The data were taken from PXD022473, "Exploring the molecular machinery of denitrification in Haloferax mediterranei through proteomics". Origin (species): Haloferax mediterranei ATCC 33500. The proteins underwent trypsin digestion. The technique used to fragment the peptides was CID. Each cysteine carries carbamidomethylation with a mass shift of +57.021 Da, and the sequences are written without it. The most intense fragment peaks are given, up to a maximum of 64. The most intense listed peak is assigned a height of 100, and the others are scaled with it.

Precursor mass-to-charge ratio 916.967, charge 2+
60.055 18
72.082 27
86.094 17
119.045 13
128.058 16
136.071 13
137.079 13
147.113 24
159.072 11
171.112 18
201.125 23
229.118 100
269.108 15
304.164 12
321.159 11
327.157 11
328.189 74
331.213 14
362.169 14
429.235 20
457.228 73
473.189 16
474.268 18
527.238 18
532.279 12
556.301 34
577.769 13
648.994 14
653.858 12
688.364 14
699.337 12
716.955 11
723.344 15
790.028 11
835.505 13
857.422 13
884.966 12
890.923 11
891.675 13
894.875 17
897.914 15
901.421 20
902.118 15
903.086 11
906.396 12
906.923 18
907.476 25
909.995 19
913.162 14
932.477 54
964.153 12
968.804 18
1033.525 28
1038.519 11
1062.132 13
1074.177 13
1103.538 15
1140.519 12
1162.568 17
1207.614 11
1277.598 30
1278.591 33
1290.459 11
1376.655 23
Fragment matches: 72.082: immonium V, 86.094: immonium L/I, 171.112: internal VA, 201.125: a2, 229.118: b2, 304.164: y2, 328.189: b3, 362.169: internal FDV, 429.235: a4, 457.228: b4, 473.189: internal EVDE, 474.268: y4, 556.301: b5, 688.364: y6, 901.421: b8, 932.477: y8, 1033.525: y9, 1162.568: y10, 1277.598: y11, 1278.591: y11 iso1, 1376.655: y12
Leading candidate: DIVEVDETPFDVAVER (confidence 90%)
Modifications: none
Chemical formula: C80H125N19O30
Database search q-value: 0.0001
Protein match: NAD-dependent epimerase/dehydratase family protein (nolA_2, I3R0T6)
Taxon: Haloferax mediterranei